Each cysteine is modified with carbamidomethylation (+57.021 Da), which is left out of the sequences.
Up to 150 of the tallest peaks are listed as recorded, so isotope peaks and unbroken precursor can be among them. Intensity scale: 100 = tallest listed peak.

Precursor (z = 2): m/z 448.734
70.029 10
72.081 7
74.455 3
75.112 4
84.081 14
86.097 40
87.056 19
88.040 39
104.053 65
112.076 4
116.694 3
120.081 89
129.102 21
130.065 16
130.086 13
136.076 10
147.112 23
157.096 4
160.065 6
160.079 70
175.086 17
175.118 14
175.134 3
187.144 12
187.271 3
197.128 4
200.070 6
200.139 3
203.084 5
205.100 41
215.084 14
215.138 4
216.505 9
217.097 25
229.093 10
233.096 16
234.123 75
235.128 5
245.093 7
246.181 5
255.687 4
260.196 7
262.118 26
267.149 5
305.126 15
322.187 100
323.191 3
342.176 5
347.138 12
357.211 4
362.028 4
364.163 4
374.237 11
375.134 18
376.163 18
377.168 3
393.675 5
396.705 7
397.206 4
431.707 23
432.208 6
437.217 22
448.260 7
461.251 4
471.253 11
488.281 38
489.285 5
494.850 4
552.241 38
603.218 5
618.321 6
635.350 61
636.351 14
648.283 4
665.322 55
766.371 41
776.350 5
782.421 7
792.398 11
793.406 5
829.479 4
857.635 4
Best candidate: NFFNNIK
Certainty: high, 99%
PTMs: none; Elemental formula: C42H61N11O11; Theoretical neutral mass: 895.4552 Da; Share of listed intensity explained: 38%; Cleavages seen: 6 of 6; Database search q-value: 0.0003; Source protein: DUF4301 domain-containing protein (PBR_1929, D8DWA1); Position in protein: 105-111; Species: Segatella baroniae; Observed mass: 895.453 Da
Assignments: 120.081 = imm F, 234.123 = a2, 635.350 = y5, 86.097 = imm L/I, 488.281 = y4, 262.118 = b2, 147.112 = y1, 129.102 = y1-H2O, 87.056 = a1, 376.163 = internal FNN, 636.351 = y5 M+1, 84.081 = imm K-NH3, 130.086 = y1-NH3, 471.253 = y4-NH3, 374.237 = y3, 782.421 = y6, 245.093 = b2-NH3, 260.196 = y2, 618.321 = y5-NH3, 235.128 = a2 M+1, 342.176 = internal NNI, 489.285 = y4 M+1, 357.211 = y3-NH3, 377.168 = internal FNN M+1

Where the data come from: Organism(s): Segatella baroniae B14. Prevotella bryantii B14 was grown anaerobically with or without monensin (ethanol vehicle control) and sampled over 72 h for label-free proteomics. The design compares monensin-treated and control cultures across time points, with triplicate cultures. Recorded for this sample: strain: B14; material: cells; medium: M2-B. The proteins had been digested by trypsin. Precursors were fragmented using HCD; instrument: Q Exactive HF.